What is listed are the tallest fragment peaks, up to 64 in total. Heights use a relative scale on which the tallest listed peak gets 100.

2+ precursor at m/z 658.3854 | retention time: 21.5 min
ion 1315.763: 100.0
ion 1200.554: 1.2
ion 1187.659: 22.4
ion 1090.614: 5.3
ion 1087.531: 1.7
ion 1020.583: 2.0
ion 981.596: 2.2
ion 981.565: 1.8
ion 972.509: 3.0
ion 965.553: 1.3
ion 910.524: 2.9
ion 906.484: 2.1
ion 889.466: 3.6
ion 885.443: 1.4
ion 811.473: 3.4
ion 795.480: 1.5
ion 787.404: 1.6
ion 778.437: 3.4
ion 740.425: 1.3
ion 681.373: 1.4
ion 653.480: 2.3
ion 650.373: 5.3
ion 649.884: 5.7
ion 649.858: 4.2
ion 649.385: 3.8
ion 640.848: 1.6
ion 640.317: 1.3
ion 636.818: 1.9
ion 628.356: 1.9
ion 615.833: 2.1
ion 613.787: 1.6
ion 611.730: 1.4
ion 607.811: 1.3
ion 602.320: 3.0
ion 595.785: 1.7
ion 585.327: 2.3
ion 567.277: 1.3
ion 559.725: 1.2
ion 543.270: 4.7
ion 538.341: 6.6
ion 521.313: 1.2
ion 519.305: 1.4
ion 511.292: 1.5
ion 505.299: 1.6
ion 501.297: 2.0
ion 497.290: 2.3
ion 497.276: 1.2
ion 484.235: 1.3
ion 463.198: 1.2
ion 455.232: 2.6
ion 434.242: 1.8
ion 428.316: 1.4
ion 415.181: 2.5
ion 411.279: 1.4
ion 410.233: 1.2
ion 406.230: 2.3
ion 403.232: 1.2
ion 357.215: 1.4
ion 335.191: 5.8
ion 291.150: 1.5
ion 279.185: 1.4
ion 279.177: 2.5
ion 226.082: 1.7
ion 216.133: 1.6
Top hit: KPALQSSVVATSK
Conf.: secure
Explained intensity: 70%
Bond coverage: 8 of 12
Protein: Pinin (PNN, Q9H307)
Organism: Homo sapiens
Measured neutral mass: 1314.756 Da
Order not shown by the fragments: A3-L4, S6-V8, T11-S12
Fragment ions: 335.191 y3, 406.230 y4, 505.299 y5, 778.437 y8, 906.484 y9, 1090.614 y11, 1187.659 y12, 538.341 b5, 811.473 b8, 910.524 b9, 981.565 b10, 585.327 b12++, 216.133 y2-H2O, 889.466 y9-NH3, 279.185 b3-H2O, 521.313 b5-NH3, 649.385 precursor-H2O++, 649.858 precursor-NH3++, 1315.763 precursor, 357.215 SVVA internal, 649.884 precursor-H2O++ M+1

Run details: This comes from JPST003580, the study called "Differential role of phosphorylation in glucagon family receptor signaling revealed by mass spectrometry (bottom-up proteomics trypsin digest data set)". The specimen is from Homo sapiens. Sample details: strain: FreeStyle 293-F; material: cells; treatment: vehicle (DMSO); time: 10 min. Cleavage enzyme: trypsin.